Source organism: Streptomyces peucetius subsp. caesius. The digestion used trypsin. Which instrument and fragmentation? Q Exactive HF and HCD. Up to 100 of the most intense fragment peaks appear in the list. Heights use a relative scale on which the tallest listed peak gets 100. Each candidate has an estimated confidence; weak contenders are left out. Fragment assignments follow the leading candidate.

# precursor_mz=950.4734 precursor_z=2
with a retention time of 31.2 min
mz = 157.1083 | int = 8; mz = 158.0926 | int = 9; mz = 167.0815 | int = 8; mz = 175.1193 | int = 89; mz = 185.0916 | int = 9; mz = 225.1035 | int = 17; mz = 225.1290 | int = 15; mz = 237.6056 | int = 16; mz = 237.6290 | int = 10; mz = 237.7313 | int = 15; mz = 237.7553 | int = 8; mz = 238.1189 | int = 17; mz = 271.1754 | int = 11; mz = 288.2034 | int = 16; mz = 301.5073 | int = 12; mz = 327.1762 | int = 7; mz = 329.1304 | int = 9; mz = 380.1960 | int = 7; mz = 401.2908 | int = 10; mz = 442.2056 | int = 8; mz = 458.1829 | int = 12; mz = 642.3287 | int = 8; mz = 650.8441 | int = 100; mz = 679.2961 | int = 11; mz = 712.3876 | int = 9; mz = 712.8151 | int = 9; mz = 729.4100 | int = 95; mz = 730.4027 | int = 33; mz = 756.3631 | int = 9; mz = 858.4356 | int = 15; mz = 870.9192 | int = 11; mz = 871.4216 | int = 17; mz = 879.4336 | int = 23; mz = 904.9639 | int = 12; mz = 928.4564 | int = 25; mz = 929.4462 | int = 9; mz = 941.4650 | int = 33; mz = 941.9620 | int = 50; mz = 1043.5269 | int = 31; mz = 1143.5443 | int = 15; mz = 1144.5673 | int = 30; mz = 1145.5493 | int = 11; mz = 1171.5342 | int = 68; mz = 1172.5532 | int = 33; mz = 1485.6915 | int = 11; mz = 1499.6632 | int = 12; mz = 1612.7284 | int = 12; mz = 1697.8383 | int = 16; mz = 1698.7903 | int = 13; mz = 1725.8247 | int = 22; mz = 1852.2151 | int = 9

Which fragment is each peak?
650.8441 = y11^2; 729.4100 = y6; 175.1193 = y1; 1171.5342 = b12; 941.9620 = precursor-NH3^2; 941.4650 = precursor-H2O^2; 1043.5269 = y9; 1144.5673 = y10; 879.4336 = y16^2; 1725.8247 = b17; 871.4216 = y16-NH3^2 M+1; 288.2034 = y2; 1697.8383 = a17; 1143.5443 = a12; 1499.6632 = b15; 1612.7284 = b16; 271.1754 = y2-NH3; 870.9192 = y16-NH3^2; 401.2908 = y3; 756.3631 = b8; 329.1304 = int(PC(cam)A); 712.3876 = y6-NH3; 185.0916 = int(PS); 158.0926 = y1-NH3; 642.3287 = y11-NH3^2; 157.1083 = y1-H2O; 167.0815 = int(PS-H2O); 380.1960 = b5-H2O

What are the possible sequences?
#1 AAPSASDRTGQEPC(cam)AILR (confidence 0.99)

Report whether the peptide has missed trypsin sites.
1; cleavage was missed after R8.

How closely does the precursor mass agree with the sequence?
Error in ppm: +2.8 (calculated m/z 950.4707).